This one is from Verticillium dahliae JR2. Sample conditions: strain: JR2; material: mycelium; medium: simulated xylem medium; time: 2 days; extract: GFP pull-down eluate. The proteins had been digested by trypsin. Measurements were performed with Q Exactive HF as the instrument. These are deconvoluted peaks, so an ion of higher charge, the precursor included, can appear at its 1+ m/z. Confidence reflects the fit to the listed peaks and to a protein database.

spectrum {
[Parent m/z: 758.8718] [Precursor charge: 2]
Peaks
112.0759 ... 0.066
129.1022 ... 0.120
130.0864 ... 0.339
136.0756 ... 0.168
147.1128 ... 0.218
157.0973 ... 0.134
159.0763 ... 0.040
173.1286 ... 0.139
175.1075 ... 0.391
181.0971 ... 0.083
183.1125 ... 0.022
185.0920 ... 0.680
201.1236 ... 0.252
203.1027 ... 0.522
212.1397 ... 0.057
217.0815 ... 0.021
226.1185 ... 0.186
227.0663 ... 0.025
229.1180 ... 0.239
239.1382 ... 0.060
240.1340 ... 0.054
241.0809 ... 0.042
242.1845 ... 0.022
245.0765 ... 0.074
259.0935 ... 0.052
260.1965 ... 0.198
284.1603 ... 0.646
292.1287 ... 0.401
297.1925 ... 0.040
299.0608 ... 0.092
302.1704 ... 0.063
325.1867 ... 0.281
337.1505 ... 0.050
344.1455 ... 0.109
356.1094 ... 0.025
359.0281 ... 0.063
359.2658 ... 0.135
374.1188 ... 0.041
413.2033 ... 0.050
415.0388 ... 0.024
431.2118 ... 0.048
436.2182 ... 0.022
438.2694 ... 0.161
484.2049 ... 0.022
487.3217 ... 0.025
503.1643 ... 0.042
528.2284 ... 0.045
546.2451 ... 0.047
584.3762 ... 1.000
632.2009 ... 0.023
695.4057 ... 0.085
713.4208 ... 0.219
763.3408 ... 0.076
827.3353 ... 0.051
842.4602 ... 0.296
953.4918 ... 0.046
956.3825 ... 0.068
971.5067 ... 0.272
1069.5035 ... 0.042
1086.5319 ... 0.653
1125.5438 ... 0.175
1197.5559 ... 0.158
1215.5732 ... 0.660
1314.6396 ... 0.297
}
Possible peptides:
#1 TTVEDEEEPQVIK, 0.99
Theoretical neutral mass: 1515.7304 Da | Precursor mass error: -0.9 ppm | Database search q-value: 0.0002 | Precursor neutral mass: 1515.729 Da | Order not fixed by the main ion series: none
Peak annotations: y5 (584.38), b2-H2O (185.09), y10 (1215.57), y9 (1086.53), b3-H2O (284.16), b2 (203.10), a2 (175.11), y1-NH3 (130.09), y11 (1314.64), y7 (842.46), internal-PQV (325.19), y8 (971.51), internal-TV (201.12), internal-VE (229.12), y6 (713.42), y1 (147.11), y2 (260.20), internal-PQ (226.12), internal-PQVI (438.27), y10-H2O (1197.56), internal-TV-CO (173.13), y3 (359.27), y1-H2O (129.10), internal-VED (344.15), y6-H2O (695.41), internal-ED (245.08), b3 (302.17), internal-EE (259.09), b4-H2O (413.20), b4 (431.21), b5 (546.25), y8-H2O (953.49), b5-H2O (528.23), y9-NH3 (1069.50), internal-EDEE (503.16), internal-EE-H2O (241.08), internal-EDE (374.12), internal-ED-H2O (227.07), internal-EDE-H2O (356.11), y4 (487.32), internal-EEPQ (484.20), internal-TV-H2O (183.11), y2-H2O (242.18), internal-ED-CO (217.08)